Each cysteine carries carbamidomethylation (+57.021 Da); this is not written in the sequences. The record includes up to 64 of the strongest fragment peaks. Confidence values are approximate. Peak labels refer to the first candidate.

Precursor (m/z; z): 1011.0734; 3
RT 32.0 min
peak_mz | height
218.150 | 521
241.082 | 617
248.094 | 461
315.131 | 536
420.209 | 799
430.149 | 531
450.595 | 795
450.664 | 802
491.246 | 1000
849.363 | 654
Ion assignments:
mz,ion
218.15,y2
315.13,b3
420.21,y4
491.25,y5
849.36,y9
Candidate sequences:
1) GEQEGDEEEEGHIVDAEAEEGDADASDAK [0.60]

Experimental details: The material is from Homo sapiens. Recorded for this sample: strain: Flp-In T-REx HEK293; material: cell lysate; genotype: stable expression of EGFP-CALCOCO1; treatment: bait: EGFP-CALCOCO1; extract: GFP immunoprecipitate. Proteins were cut into peptides with trypsin. Recorded with HCD fragmentation (instrument: Q Exactive).